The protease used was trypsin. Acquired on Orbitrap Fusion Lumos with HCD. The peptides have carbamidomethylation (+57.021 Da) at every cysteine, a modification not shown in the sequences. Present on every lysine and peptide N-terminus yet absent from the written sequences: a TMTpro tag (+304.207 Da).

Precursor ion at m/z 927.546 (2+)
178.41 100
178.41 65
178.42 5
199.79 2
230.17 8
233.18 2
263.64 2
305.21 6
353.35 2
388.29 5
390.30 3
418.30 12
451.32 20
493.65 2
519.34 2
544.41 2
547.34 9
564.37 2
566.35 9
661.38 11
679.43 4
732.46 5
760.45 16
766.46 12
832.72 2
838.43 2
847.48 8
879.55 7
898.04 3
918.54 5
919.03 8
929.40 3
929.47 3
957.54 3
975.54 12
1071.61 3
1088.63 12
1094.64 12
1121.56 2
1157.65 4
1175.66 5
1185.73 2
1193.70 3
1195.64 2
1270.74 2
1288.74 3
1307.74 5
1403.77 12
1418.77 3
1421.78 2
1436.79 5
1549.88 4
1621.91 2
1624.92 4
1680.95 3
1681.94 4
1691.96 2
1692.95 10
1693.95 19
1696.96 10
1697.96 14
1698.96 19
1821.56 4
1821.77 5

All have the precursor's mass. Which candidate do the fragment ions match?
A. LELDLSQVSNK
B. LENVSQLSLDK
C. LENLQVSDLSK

B (LENVSQLSLDK). b and y ions that find a matching peak: 6 for A, 19 for B and 10 for C.

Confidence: high, 99%
Peak annotations:
451.32,y1
760.45,b4
975.54,b6
1403.77,b10
418.30,b1
1088.63,b7
1094.64,y7
766.46,y4
661.38,b3
566.35,y2
547.34,b2
919.03,prec-17^2+
847.48,b5
879.55,y5
305.21,tag ion
732.46,a4
1175.66,b8
1307.74,y9
1436.79,y10
918.54,prec-18^2+
679.43,y3
1157.65,b8-18
1193.70,y8
957.54,b6-18
390.30,a1
1288.74,b9
1418.77,y10-18
1071.61,b7-17
1270.74,b9-18
519.34,a2